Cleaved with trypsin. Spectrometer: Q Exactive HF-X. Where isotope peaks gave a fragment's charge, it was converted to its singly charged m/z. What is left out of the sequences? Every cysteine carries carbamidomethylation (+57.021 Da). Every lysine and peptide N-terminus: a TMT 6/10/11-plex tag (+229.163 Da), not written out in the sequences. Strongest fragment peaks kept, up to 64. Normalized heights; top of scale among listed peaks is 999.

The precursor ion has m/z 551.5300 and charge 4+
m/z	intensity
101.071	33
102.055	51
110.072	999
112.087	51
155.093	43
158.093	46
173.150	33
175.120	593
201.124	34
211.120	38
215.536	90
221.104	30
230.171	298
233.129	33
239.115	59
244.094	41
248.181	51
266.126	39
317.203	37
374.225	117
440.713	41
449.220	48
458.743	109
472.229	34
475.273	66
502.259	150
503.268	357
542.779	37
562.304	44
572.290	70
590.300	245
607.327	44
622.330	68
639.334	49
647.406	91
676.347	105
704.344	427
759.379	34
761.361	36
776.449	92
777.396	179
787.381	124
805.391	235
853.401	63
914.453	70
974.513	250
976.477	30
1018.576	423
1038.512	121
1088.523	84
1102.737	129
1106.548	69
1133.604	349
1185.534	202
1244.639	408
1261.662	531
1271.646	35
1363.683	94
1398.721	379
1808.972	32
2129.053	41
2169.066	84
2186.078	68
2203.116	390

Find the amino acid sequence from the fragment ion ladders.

The neutral mass calculated from the precursor m/z 551.5300 and charge 4+ is 2202.091 Da.

The y ions, taken from the C-terminus, build up from water plus a proton (19.018):
y1 175.120: +156.102 = R
y3 647.406: +472.286 = a gap that could be D + K(+229.16)
y4 776.449: +129.043 = E
y6 1018.576: +242.127 = a gap that could be E + L/I
y7 1133.604: +115.028 = D
y8 1261.662: +128.058 = Q
y9 1398.721: +137.059 = H
Gap from the last y ion to MH+: 804.38 = a stretch that the mass alone does not identify

b-ion series, N-terminus onward, starting at 1.007 (a proton):
b1 317.203: +316.196 = S with the terminal +229.16
b2 374.225: +57.022 = G
b3 503.268: +129.043 = E
b4 590.300: +87.032 = S
b5 704.344: +114.044 = N
b6 805.391: +101.047 = T
b? 1185.534: +380.143 = a stretch that the mass alone does not identify

The steps fix SGESNTHQD{242.127}E{472.286}R, where a mass stands for residues that they leave open.

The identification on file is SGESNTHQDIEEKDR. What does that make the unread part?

242.127: IE, 242.127 by calculation
472.286: K[+229.1629]D, 472.285 by calculation
Its calculated mass is 2202.092 Da, and the precursor gives 2202.091.

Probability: 99%
Explained peaks: 101.071: Imm-Q, 102.055: Imm-E, 110.072: Imm-H, 112.087: Imm-R-NH3, 158.093: y1-NH3, 175.120: y1, 211.120: internal TH-CO, 221.104: internal TH-H2O, 230.171: cleaved tag, 239.115: internal TH, 244.094: internal QD, 266.126: internal HQ, 317.203: b1, 374.225: b2, 475.273: a3, 503.268: b3, 562.304: a4, 572.290: b4-H2O, 590.300: b4, 622.330: y8-H2O++, 647.406: y3, 676.347: a5, 704.344: b5, 776.449: y4, 777.396: a6, 787.381: b6-H2O, 805.391: b6, 1018.576: y6, 1133.604: y7, 1185.534: b9, 1244.639: y8-NH3, 1261.662: y8, 1398.721: y9, 2203.116: precursor